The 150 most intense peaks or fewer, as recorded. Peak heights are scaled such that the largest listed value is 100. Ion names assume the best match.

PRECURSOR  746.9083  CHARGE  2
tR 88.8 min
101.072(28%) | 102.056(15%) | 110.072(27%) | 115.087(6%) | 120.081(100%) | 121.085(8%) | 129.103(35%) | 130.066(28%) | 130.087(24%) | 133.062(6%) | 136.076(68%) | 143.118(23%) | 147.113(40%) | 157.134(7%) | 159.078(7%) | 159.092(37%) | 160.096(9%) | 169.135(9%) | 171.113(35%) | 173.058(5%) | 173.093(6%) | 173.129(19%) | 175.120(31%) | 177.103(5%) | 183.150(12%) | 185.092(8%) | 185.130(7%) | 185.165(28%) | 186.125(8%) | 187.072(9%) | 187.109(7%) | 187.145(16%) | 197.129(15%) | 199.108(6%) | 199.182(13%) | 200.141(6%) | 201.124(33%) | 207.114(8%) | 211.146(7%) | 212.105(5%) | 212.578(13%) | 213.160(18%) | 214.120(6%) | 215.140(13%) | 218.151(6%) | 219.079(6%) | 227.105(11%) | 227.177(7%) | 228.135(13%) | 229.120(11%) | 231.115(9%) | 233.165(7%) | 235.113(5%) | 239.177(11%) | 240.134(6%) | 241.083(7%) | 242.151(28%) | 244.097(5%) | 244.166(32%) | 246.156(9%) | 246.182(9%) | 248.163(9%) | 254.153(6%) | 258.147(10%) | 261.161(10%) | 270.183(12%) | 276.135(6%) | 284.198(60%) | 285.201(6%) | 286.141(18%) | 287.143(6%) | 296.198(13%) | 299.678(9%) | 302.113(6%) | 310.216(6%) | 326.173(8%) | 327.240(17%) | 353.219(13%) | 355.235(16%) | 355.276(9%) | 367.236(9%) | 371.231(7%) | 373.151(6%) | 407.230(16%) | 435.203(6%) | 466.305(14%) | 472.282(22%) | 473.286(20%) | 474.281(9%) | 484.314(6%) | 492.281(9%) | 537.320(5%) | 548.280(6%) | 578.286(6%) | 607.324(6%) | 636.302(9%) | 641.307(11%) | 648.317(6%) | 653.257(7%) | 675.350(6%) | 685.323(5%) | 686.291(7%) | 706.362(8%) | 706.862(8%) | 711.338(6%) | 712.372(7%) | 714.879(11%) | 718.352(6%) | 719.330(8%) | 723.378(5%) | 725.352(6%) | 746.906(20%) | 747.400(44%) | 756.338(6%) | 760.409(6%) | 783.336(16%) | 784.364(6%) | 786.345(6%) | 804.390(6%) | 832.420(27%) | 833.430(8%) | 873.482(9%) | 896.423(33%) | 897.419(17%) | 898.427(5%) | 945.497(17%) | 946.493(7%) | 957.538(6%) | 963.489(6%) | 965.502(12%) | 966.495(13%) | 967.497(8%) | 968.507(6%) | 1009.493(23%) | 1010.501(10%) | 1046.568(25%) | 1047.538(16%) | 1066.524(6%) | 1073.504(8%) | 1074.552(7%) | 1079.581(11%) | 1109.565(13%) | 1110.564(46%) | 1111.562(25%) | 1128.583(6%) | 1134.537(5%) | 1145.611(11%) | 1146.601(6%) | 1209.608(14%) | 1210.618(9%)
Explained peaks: 147.113 [y1]; 244.166 [y2]; 407.230 [y3]; 636.302 [y5]; 783.336 [y6]; 896.423 [y7]; 1110.564 [y9]; 171.113 [b2]; 284.198 [b3]; 484.314 [b5]; 129.103 [y1-18]; 130.087 [y1-17]; 832.420 [y7-64]; 466.305 [b5-18]; 143.118 [a2]; 746.906 [prec(2+)]; 270.183 [int. GIV]; 371.231 [int. GIVT]; 136.076 [immonium Y]; 285.201 [b3 13C]; 833.430 [y7-64 13C]; 897.419 [y7 13C]; 898.427 [y7 13C2]; 1111.562 [y9 13C]
Candidates, best first:
1) IGIVTILM[+15.9949]NDYPK	near certain
PTMs: oxidation on M8; Monoisotopic mass: 1491.8007 Da; Precursor mass error: +0.9 ppm; Explained intensity: 29%; Cleavages seen: 10 of 12; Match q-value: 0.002; Protein: Signal peptidase complex catalytic subunit SEC11A (SEC11A, P67812); Species: Homo sapiens; Termini: one end was not made by the enzyme; Order taken from the database: I1-G2, N9-D10

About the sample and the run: organism=Homo sapiens. Experimental condition: strain: U-2 OS; material: cells. Protease for the digest: trypsin. Recorded with HCD fragmentation (instrument: Q Exactive HF).